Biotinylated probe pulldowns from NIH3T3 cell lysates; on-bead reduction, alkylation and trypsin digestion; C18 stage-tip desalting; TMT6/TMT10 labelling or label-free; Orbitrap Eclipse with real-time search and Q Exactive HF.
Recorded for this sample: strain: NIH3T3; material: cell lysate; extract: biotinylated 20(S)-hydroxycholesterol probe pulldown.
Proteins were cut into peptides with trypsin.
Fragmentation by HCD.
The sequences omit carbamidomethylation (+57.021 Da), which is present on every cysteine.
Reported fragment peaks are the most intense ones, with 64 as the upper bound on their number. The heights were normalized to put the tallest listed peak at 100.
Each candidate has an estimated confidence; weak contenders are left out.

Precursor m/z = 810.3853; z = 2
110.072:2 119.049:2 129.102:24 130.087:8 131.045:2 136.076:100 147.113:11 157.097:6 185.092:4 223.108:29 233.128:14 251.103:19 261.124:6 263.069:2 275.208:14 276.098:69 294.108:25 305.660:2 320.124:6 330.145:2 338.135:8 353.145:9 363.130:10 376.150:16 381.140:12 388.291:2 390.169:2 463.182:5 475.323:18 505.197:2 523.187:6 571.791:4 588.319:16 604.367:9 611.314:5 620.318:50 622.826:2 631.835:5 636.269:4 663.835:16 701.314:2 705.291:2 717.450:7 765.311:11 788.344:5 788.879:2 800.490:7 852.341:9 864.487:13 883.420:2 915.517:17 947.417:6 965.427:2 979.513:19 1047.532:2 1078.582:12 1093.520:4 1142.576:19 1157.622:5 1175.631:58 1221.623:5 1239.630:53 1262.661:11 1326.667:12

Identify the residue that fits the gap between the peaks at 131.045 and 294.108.
The match is tyrosine (Y): gap 163.063, residue mass 163.063.

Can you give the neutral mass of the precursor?
(m/z − 1.00728) × 2 = 1618.756 Da.

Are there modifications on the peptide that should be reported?
Yes: carbamylation on the N-terminus and oxidation on M7.

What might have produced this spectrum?
[+43.0058]-SYSPYDM[+15.9949]LESIKK (prob. 90%)

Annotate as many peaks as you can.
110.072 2 ?
119.049 2 ?
129.102 24 y1-H2O
130.087 8 y1-NH3
131.045 2 b1
136.076 100 immonium Y
147.113 11 y1
157.097 6 int. SP-CO
185.092 4 int. SP
223.108 29 int. YS-CO
233.128 14 int. PY-CO
251.103 19 int. YS
261.124 6 int. PY
263.069 2 int. DM[+15.9949]
275.208 14 y2
276.098 69 b2-H2O
294.108 25 b2
305.660 2 ?
320.124 6 ?
330.145 2 ?
338.135 8 ?
353.145 9 a3
363.130 10 b3-H2O
376.150 16 int. PYD
381.140 12 b3
388.291 2 y3
390.169 2 int. M[+15.9949]LE
463.182 5 int. SPYD
475.323 18 y4
505.197 2 int. DM[+15.9949]LE
523.187 6 int. PYDM[+15.9949]
571.791 4 y9 2+
588.319 16 y10-CH4SO 2+
604.367 9 y5
611.314 5 y10-H2O 2+
620.318 50 y10 2+
622.826 2 ?
631.835 5 y11-CH4SO 2+
636.269 4 int. PYDM[+15.9949]L
663.835 16 y11 2+
701.314 2 ?
705.291 2 ?
717.450 7 y6
765.311 11 int. PYDM[+15.9949]LE
788.344 5 ?
788.879 2 ?
800.490 7 y7-CH4SO
852.341 9 ?
864.487 13 y7
883.420 2 ?
915.517 17 y8-CH4SO
947.417 6 ?
965.427 2 ?
979.513 19 y8
1047.532 2 ?
1078.582 12 y9-CH4SO
1093.520 4 ?
1142.576 19 y9
1157.622 5 ?
1175.631 58 y10-CH4SO
1221.623 5 y10-H2O
1239.630 53 y10
1262.661 11 y11-CH4SO
1326.667 12 y11